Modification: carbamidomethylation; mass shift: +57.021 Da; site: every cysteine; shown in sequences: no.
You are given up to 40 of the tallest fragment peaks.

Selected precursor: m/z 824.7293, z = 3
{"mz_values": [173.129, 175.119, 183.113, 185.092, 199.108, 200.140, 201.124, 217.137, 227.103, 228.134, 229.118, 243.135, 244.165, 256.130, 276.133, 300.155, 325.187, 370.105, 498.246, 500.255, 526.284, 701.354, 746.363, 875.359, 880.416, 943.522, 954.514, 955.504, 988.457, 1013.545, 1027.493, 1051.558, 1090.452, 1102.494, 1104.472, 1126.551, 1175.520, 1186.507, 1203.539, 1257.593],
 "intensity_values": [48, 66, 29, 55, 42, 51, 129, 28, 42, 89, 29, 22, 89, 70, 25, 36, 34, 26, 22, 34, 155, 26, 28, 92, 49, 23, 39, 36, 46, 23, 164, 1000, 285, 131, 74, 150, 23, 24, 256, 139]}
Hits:
* DISELAHNFVMINLEDEEEPK (confidence 0.90)
Formula: C107H166N26O39S; Calculated monoisotopic mass: 2471.1526 Da; Precursor error: +5.4 ppm; Matched intensity: 28%; Bond coverage: 9 of 20; Taxon: Danio rerio
Assignments: 201.124 (a2); 229.118 (b2); 244.165 (y2); 498.246 (internal HNFV); 875.359 (y7); 880.416 (b8); 988.457 (y8); 1027.493 (b9); 1102.494 (y9); 1126.551 (b10); 1257.593 (b11)

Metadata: The sample under study is from Danio rerio. Conditions of this sample: material: regenerating mandible tissue. Protein cleavage by trypsin. Mass spectrometer used: Q Exactive HF. Charge deconvolution was applied to those fragments whose charge was readable.